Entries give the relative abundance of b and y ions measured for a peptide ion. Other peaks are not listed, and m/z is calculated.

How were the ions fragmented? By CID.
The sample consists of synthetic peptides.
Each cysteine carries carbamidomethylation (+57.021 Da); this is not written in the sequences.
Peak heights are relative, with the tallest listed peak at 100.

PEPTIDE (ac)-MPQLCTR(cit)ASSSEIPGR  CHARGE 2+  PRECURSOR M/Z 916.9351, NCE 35
<pre>
329.193 79% [y3]
442.277 12% [y4]
512.254 2% [b4]
571.320 2% [y5]
658.352 2% [y6]
672.284 2% [b5]
717.854 2% [y13²⁺]
745.384 6% [y7]
773.332 3% [b6]
781.883 1% [y14²⁺]
801.369 1% [b14²⁺]
829.879 2% [b15²⁺]
830.410 75% [y15²⁺]
832.416 7% [y8]
903.453 7% [y9]
1001.454 9% [b8]
1088.486 2% [b9]
1175.518 1% [b10]
1262.550 1% [b11]
1321.616 3% [y12]
1391.593 6% [b12]
1504.677 100% [b13]
</pre>

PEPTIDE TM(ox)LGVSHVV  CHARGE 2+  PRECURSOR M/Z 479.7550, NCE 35
<pre>
217.155 4% [y2]
249.090 39% [b2]
354.214 4% [y3]
355.713 3% [y7²⁺]
362.174 32% [b3]
371.681 30% [b7²⁺]
419.196 5% [b4]
421.215 97% [b8²⁺]
429.231 31% [y8²⁺]
441.246 31% [y4]
518.264 11% [b5]
540.314 8% [y5]
597.336 57% [y6]
605.296 1% [b6]
710.420 100% [y7]
742.355 13% [b7]
841.424 8% [b8]
</pre>

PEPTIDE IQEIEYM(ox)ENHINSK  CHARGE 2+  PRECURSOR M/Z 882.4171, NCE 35
<pre>
348.188 32% [y3]
371.193 40% [b3]
461.272 28% [y4]
484.277 16% [b4]
576.261 8% [y9²⁺]
598.331 32% [y5]
613.319 24% [b5]
640.782 4% [y10²⁺]
652.285 4% [b10²⁺]
697.324 28% [y11²⁺]
708.827 8% [b11²⁺]
712.374 40% [y6]
761.846 100% [y12²⁺]
765.848 8% [b12²⁺]
776.383 24% [b6]
809.364 12% [b13²⁺]
825.875 28% [y13²⁺]
841.416 68% [y7]
923.418 4% [b7]
988.452 48% [y8]
1052.460 12% [b8]
1151.515 80% [y9]
1166.503 4% [b9]
1280.558 76% [y10]
1303.562 28% [b10]
1393.642 28% [y11]
1416.646 44% [b11]
1522.684 20% [y12]
1530.689 20% [b12]
1617.721 8% [b13]
</pre>